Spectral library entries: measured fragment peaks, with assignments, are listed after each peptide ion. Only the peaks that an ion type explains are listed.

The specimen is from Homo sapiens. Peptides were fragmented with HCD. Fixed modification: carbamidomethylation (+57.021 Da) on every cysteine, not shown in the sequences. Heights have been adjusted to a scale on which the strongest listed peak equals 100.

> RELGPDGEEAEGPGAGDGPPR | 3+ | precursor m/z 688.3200
127.088	10	int. GP-CO
155.083	20	int. GP
173.093	4	int. EA-CO
187.073	15	int. GE
201.089	15	int. EA
212.105	5	int. GPG
213.089	4	int. PD
226.122	4	int. PGA
258.111	5	int. AEG
270.110	4	int. GPD
283.143	10	int. GPGA
286.153	4	b2
363.186	4	b7^2
369.227	12	y3
398.169	12	int. PGAGD
399.238	20	b3
412.211	67	y9^2
426.250	87	y4
427.705	8	b8^2
431.716	4	y10-H2O^2
432.217	4	y10-H2O^2 M+1
440.721	40	y10^2
455.195	4	int. PGAGDG
456.259	10	b4
483.223	5	b9-H2O^2
492.229	16	b9^2
527.749	18	b10^2
541.278	13	y5
592.268	4	b11^2
598.300	77	y6
611.774	5	b12-H2O^2
668.345	43	b6
669.339	42	y7
682.323	16	p-H2O^3
725.364	16	b7
726.360	59	y8
823.412	97	y9
854.407	41	b8
880.434	100	y10
955.457	8	a9
983.454	65	b9
991.463	4	y11-H2O
1009.481	28	y11
1054.492	33	b10
1080.508	8	y12
1155.536	4	a11
1183.535	48	b11
1240.555	48	b12
ID confidence: very strong, 99%

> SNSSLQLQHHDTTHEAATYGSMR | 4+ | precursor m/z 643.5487
110.072	54	Imm-H
136.077	23	Imm-Y
174.089	14	a2
175.120	30	y1
185.057	29	b2-NH3
202.084	83	b2
242.152	20	int. LQ
271.107	12	b3-H2O
272.090	12	b3-NH3
289.117	16	b3
359.124	8	b4-NH3
450.216	67	y4
561.759	22	y10^2
613.281	65	y5
662.807	8	y12^2
714.331	72	y6
720.324	17	y13^2
732.690	16	y19^3
761.695	35	y20^3
785.366	100	y7
790.708	40	y21^3
791.039	95	y21^3 M+1
793.881	12	b14^2
856.406	79	y8
912.407	12	y16-H2O^2
912.896	14	y16-NH3^2
921.405	10	y16^2
977.961	29	y17^2
985.444	41	y9
ID confidence: very strong, 99%